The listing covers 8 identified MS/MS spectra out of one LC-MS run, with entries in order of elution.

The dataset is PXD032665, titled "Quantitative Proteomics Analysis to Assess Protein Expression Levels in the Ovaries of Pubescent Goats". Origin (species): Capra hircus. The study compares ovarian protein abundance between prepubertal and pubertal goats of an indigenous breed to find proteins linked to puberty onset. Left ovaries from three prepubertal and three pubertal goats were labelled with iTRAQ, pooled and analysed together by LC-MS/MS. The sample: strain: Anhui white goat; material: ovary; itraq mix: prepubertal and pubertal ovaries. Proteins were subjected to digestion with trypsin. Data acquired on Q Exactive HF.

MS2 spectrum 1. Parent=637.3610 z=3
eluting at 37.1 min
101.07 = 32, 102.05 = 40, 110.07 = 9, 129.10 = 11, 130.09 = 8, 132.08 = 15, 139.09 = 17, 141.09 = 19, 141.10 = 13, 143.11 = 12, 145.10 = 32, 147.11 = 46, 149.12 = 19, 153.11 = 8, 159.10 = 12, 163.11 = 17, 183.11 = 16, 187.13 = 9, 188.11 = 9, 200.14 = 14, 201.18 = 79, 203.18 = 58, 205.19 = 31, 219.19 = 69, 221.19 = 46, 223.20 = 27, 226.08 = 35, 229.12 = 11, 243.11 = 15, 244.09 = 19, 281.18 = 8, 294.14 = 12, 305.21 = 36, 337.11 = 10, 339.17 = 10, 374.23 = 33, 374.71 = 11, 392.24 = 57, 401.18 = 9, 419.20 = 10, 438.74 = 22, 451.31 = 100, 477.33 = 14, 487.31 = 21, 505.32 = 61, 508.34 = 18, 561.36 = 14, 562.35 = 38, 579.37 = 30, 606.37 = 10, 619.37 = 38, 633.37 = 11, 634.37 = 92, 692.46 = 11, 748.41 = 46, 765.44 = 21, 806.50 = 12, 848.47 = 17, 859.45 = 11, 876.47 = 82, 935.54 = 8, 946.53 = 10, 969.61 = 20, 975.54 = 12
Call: [iTRAQ8plex]-SLENQVENLQK[iTRAQ8plex] [0.99]
Peaks accounted for: 101.07 = imm(Q) | 102.05 = imm(E) | 305.21 = intact tag | 392.24 = b1 | 451.31 = y1 | 477.33 = a2 | 487.31 = b2-H2O | 505.32 = b2 | 561.36 = y2-H2O | 562.35 = y2-NH3 | 579.37 = y2 | 606.37 = a3 | 634.37 = b3 | 692.46 = y3 | 748.41 = b4 | 806.50 = y4 | 848.47 = a5 | 859.45 = b5-NH3 | 876.47 = b5 | 935.54 = y5 | 975.54 = b6

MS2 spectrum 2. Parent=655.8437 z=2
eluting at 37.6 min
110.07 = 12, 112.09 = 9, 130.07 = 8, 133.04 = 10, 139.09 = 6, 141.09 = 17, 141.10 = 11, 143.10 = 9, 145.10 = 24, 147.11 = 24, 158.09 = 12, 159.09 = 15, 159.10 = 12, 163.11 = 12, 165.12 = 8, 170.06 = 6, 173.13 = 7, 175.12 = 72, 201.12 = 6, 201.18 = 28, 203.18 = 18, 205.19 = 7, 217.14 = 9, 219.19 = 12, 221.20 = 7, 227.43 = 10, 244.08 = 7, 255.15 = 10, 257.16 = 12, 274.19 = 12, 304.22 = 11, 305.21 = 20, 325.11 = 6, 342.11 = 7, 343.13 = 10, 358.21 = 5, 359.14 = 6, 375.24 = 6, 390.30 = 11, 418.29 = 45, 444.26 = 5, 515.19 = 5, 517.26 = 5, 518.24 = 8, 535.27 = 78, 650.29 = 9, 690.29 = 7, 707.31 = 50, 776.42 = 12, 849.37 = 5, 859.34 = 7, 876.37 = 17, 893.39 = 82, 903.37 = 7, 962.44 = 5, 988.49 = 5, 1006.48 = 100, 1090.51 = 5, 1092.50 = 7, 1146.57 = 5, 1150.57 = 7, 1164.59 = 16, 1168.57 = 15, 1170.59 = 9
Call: [iTRAQ8plex]-IWGDC[Carbamidomethyl]TVR [0.99]
Peaks accounted for: 112.09 = imm(R-NH3) | 133.04 = imm(C(cam)) | 158.09 = y1-NH3 | 159.09 = imm(W) | 173.13 = internal TV-CO | 175.12 = y1 | 201.12 = internal TV | 257.16 = y2-NH3 | 274.19 = y2 | 358.21 = y3-NH3 | 375.24 = y3 | 390.30 = a1 | 418.29 = b1 | 517.26 = y4-H2O | 518.24 = y4-NH3 | 535.27 = y4 | 650.29 = y5 | 690.29 = y6-NH3 | 707.31 = y6 | 776.42 = b4 | 876.37 = y7-NH3 | 893.39 = y7

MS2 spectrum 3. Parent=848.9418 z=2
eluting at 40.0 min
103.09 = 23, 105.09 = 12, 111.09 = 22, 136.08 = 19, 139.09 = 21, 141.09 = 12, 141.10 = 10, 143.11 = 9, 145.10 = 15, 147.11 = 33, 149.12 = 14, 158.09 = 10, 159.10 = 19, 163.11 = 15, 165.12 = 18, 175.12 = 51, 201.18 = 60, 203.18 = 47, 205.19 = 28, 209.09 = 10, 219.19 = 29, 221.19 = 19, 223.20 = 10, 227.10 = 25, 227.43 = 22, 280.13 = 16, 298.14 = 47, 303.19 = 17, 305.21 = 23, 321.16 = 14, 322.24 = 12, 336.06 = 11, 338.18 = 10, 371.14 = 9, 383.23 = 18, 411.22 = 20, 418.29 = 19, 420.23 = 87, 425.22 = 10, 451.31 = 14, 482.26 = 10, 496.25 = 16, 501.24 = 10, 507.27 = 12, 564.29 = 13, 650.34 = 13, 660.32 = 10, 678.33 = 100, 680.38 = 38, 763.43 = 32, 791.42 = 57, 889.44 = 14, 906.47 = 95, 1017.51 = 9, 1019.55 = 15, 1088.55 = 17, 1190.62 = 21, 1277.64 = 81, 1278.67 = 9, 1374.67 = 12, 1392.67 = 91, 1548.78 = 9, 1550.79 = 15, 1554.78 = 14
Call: [iTRAQ8plex]-DSGNIPEAIASYR [0.99]
Peaks accounted for: 136.08 = imm(Y) | 158.09 = y1-NH3 | 175.12 = y1 | 209.09 = internal PE-H2O | 227.10 = internal PE | 280.13 = internal PEA-H2O | 298.14 = internal PEA | 305.21 = intact tag | 321.16 = y2-NH3 | 338.18 = y2 | 411.22 = internal IPEA | 420.23 = b1 | 425.22 = y3 | 482.26 = internal PEAIA | 496.25 = y4 | 507.27 = b2 | 564.29 = b3 | 650.34 = a4 | 660.32 = b4-H2O | 678.33 = b4 | 680.38 = y6 | 763.43 = a5 | 791.42 = b5 | 889.44 = y8-NH3 | 906.47 = y8 | 1017.51 = b7 | 1019.55 = y9 | 1088.55 = b8 | 1190.62 = y11 | 1277.64 = y12

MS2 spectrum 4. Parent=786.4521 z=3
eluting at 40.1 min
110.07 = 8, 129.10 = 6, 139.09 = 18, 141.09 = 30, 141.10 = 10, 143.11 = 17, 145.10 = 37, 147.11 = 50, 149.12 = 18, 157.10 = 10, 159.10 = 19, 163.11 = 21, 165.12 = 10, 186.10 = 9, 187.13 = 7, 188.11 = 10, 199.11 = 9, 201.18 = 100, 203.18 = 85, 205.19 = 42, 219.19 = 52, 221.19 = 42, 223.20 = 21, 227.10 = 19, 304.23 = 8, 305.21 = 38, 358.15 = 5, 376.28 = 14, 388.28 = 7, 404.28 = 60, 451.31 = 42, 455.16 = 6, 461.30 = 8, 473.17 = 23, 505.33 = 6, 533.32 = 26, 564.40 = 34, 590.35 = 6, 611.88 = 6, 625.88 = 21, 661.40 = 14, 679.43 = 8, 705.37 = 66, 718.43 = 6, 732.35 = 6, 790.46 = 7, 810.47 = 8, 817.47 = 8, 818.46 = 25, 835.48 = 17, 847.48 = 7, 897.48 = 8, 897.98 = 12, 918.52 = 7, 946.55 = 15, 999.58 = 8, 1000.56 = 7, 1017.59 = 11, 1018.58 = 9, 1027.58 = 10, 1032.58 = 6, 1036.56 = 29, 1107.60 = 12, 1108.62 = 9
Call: [iTRAQ8plex]-VEGDLK[iTRAQ8plex]APEMDIK[iTRAQ8plex] [0.99]
Peaks accounted for: 376.28 = a1 | 404.28 = b1 | 451.31 = y1 | 473.17 = internal PEMD | 505.33 = a2 | 533.32 = b2 | 564.40 = y2 | 590.35 = b3 | 625.88 = b6^2+ | 661.40 = b7^2+ | 679.43 = y3 | 705.37 = b4 | 718.43 = internal GDLK[iTRAQ8plex] | 790.46 = a5 | 810.47 = y4 | 818.46 = b5 | 897.48 = b11^2+ | 897.98 = b11^2+ isotope | 1036.56 = y6 | 1107.60 = y7

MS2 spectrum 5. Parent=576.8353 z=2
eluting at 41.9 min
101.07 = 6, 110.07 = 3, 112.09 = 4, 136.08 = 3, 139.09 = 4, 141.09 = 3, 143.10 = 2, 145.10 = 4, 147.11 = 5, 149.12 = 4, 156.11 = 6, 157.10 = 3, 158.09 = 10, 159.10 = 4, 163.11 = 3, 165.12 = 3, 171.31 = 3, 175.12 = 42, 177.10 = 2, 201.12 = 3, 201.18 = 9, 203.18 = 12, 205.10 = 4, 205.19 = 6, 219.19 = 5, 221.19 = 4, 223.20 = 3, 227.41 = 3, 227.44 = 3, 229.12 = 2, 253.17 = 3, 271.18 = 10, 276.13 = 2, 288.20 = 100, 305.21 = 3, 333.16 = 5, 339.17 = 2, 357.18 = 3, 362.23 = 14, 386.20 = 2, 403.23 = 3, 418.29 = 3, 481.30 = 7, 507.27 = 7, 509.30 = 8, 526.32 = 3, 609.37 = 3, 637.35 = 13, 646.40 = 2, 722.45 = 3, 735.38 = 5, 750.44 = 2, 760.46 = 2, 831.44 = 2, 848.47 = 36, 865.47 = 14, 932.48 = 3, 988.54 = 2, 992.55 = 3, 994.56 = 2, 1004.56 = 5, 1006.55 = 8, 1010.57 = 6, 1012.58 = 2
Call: [iTRAQ8plex]-GFQLDLR [0.98]
Peaks accounted for: 101.07 = imm(Q) | 112.09 = imm(R-NH3) | 158.09 = y1-NH3 | 175.12 = y1 | 271.18 = y2-NH3 | 276.13 = internal FQ | 288.20 = y2 | 357.18 = internal QLD | 362.23 = b1 | 386.20 = y3-NH3 | 403.23 = y3 | 481.30 = a2 | 509.30 = b2 | 609.37 = a3 | 637.35 = b3 | 722.45 = a4 | 750.44 = b4 | 865.47 = b5

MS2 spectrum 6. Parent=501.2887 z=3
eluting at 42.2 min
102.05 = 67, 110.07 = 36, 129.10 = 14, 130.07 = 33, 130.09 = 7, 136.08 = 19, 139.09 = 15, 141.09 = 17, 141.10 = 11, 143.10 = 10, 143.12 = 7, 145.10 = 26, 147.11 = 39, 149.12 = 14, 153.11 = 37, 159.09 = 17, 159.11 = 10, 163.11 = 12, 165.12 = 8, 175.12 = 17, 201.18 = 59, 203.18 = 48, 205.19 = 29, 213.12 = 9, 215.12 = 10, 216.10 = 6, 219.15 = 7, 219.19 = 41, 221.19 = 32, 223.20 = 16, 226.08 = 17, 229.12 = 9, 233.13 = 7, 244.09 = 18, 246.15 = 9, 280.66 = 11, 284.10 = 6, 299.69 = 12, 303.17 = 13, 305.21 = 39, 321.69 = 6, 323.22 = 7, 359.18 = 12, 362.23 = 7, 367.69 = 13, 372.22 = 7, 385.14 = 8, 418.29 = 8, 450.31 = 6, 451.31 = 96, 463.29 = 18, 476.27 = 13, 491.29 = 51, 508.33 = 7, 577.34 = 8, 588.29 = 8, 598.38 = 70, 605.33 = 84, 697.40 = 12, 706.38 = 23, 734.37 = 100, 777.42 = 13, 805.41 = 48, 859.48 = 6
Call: [iTRAQ8plex]-WNEAVFK[iTRAQ8plex] [0.99]
Peaks accounted for: 102.05 = imm(E) | 159.09 = imm(W) | 299.69 = y2^2+ | 305.21 = intact tag | 451.31 = y1 | 463.29 = a1 | 491.29 = b1 | 577.34 = a2 | 598.38 = y2 | 605.33 = b2 | 706.38 = a3 | 734.37 = b3 | 805.41 = b4

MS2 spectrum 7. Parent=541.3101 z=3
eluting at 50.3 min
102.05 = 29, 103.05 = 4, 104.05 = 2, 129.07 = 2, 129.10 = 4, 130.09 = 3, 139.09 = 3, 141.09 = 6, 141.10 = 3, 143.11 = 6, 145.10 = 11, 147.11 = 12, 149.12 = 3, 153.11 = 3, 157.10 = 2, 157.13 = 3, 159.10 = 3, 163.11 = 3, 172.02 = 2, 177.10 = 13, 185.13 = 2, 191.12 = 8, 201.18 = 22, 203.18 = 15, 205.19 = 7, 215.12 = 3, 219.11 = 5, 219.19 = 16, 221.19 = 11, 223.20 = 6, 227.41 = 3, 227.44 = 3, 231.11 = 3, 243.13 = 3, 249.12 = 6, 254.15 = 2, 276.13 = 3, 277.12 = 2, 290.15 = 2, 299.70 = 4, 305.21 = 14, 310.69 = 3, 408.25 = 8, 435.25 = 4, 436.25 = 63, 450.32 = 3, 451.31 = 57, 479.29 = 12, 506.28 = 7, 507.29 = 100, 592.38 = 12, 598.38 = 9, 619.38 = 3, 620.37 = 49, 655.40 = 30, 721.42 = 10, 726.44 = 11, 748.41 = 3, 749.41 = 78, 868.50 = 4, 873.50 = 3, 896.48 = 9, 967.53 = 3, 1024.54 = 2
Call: [iTRAQ8plex]-MAIEFAGFK[iTRAQ8plex] [0.99]
Peaks accounted for: 102.05 = imm(E) | 104.05 = imm(M) | 129.07 = internal AG | 157.13 = internal AI-CO | 185.13 = internal AI | 191.12 = internal FA-CO | 219.11 = internal FA | 243.13 = internal IE | 276.13 = internal FAG | 299.70 = y2^2+ | 408.25 = a1 | 436.25 = b1 | 451.31 = y1 | 479.29 = a2 | 507.29 = b2 | 592.38 = a3 | 598.38 = y2 | 620.37 = b3 | 655.40 = y3 | 721.42 = a4 | 726.44 = y4 | 749.41 = b4 | 873.50 = y5 | 896.48 = b5 | 967.53 = b6 | 1024.54 = b7

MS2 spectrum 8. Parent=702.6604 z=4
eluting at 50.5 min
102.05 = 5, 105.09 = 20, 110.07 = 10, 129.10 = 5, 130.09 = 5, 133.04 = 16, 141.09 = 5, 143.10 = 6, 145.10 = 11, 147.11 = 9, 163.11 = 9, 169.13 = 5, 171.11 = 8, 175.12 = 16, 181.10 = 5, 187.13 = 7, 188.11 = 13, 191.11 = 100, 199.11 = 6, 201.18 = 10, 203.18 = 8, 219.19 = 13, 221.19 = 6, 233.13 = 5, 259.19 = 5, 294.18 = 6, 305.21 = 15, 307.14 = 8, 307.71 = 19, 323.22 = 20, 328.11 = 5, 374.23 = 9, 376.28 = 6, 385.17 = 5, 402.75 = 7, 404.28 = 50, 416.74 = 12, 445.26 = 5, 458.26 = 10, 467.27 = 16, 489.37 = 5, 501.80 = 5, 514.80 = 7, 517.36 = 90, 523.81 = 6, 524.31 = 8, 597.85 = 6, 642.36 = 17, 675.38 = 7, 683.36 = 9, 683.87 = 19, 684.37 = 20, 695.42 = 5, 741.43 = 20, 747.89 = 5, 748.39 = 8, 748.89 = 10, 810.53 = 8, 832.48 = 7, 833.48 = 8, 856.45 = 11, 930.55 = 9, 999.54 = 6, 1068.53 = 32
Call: [iTRAQ8plex]-VLPPVPTEGLK[iTRAQ8plex]PDDVPALADR [0.90]
Peaks accounted for: 102.05 = imm(E) | 175.12 = y1 | 181.10 = y3^2+ | 294.18 = internal PPV | 328.11 = internal PDD | 376.28 = a1 | 385.17 = internal PTEG | 404.28 = b1 | 489.37 = a2 | 517.36 = b2 | 642.36 = y6 | 741.43 = y7 | 810.53 = b5 | 856.45 = y8 | 999.54 = y16^2+ | 1068.53 = y10